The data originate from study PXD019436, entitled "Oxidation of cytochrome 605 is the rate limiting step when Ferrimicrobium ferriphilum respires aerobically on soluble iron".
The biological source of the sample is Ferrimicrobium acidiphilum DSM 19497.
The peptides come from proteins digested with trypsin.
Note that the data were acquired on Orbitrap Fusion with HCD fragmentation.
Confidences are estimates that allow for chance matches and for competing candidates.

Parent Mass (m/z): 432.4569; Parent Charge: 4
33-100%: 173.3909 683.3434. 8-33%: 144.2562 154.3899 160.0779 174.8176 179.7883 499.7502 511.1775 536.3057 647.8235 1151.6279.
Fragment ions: y10²⁺ = 647.8235; y11²⁺ +A = 683.3434
Proposed peptides:
- MTEADSDEKRLEFR, 60%
Observed mass: 1725.798 Da